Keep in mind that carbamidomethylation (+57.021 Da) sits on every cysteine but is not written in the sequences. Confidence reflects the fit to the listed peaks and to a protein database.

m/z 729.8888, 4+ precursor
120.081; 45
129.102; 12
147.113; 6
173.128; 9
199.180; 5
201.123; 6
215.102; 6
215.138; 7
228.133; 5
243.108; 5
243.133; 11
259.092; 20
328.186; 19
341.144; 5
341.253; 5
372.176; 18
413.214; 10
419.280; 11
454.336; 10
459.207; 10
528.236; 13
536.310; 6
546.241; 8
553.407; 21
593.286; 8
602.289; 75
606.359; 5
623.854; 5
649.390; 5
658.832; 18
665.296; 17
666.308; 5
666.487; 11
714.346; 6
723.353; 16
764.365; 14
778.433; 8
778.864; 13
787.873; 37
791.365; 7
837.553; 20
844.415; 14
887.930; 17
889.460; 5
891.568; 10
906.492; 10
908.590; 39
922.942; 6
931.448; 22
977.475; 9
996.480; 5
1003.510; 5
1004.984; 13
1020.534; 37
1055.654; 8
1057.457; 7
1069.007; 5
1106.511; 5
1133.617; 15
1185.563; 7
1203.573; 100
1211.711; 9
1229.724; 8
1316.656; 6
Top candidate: KVLIVLNGAFSSIEEIPENVVHDHEK [99%]
PTMs: none
Chemical formula: C131H210N34O41
Theoretical neutral mass: 2915.5393 Da
Error: -4.5 ppm
Intensity explained: 83%
Bond coverage: 21 of 25
Protein match: Carbohydrate sulfotransferase 10 (CHST10, O43529)
Neutral mass: 2915.526 Da
Residues whose order the peaks leave open: K1-L3, N19-V20, H24-E25
Ions assigned:
ion	m/z
y10	1203.57
y10++	602.29
immonium F	120.08
b9	908.59
y13++	787.87
y16++	931.45
b5	553.41
b8	837.55
internal-EE	259.09
y11++	658.83
internal-IEE	372.18
y15++	887.93
y5	665.30
y12++	723.35
y14++	844.42
y6	764.37
y4	528.24
y13-H2O++	778.86
y17++	1004.98
y1-H2O	129.10
b6	666.49
internal-IE	243.13
b8++	419.28
internal-SIEE	459.21
y3	413.21
b4	454.34
b9-NH3	891.57
internal-SI-CO	173.13
b12-H2O	1211.71
y8	977.48
y10-H2O++	593.29
b10	1055.65
b12	1229.72
internal-IE-CO	215.14
y10-H2O	1185.56
internal-SI	201.12
y16-NH3++	922.94
y11	1316.66
y1	147.11
y12-H2O++	714.35
y9	1106.51
internal-NGA	243.11
internal-PEN	341.14
internal-LN	228.13
b12-H2O++	606.36
y19++	1069.01
b3	341.25

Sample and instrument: Source organism: Homo sapiens. Digest: trypsin. Peptides were fragmented with HCD.